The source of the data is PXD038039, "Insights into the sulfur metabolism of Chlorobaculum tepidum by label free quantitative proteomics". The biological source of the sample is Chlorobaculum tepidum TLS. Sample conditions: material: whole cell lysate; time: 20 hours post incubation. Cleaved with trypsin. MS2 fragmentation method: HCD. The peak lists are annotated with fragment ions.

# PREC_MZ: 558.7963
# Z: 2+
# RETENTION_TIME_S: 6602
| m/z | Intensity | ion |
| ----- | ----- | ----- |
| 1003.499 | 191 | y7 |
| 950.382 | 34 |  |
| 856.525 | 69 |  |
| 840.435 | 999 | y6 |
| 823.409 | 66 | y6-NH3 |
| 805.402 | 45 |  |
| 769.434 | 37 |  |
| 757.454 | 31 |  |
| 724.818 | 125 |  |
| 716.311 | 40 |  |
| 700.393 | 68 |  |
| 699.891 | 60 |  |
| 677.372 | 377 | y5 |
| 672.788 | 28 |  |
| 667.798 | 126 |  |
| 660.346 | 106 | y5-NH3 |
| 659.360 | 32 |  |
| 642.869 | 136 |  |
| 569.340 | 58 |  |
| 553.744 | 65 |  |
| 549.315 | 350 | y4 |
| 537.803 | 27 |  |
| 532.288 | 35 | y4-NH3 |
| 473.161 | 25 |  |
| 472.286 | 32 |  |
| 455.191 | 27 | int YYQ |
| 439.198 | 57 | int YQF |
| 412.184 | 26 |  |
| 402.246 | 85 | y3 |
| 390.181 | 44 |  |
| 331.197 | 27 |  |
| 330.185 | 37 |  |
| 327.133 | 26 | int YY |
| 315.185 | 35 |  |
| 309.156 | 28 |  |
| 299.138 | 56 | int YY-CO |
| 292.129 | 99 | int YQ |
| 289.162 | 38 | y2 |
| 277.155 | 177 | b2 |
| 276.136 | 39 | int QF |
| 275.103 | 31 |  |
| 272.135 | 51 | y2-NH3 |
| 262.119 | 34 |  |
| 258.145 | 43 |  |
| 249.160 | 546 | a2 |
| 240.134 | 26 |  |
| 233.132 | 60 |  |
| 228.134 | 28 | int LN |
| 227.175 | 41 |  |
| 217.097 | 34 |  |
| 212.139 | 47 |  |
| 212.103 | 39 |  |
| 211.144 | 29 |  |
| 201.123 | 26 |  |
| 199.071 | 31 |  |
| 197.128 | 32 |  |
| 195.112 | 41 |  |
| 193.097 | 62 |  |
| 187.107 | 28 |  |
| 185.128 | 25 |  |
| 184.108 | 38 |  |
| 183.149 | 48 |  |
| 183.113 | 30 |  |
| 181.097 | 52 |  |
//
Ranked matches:
1) LYYQFLNR, secure
Modified residues: none; Matched intensity: 62%; Bond coverage: 6 of 7; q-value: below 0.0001; Protein match: Nuclease SbcCD subunit D (sbcD, Q8KDA6); Stretches of unproven order: N7-R8